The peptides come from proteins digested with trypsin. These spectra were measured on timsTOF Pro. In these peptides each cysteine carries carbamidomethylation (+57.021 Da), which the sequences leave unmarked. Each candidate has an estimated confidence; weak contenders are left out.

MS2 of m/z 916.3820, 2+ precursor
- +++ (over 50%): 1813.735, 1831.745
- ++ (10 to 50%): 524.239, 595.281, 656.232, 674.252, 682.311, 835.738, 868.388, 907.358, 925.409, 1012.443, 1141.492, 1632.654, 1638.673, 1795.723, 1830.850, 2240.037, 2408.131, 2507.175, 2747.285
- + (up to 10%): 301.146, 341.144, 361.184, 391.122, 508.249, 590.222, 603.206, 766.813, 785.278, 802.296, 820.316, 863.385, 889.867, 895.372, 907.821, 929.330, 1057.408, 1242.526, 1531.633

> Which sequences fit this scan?
QATCETESGWSAYEGR
Assignment confidence: 99%
Competing matches: none

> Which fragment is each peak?
b3 (301.146); y3 (361.184); y4 (524.239); b5 (590.222); y5 (595.281); b6-17 (674.252); y6 (682.311); b7-18 (802.296); b7 (820.316); y7 (868.388); b8 (907.358); y8 (925.409); y9 (1012.443); y10 (1141.492); y11 (1242.526); y13 (1531.633); y14 (1632.654); p (1831.745)

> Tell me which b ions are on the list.
b3, b5, b7 and b8.

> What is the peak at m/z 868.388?
For m/z 868.388, the assignment is y7: the last 7 residues (WSAYEGR), charge 1+.

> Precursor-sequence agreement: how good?
Using the theoretical m/z of 916.3812, one obtains an error of +0.8 ppm.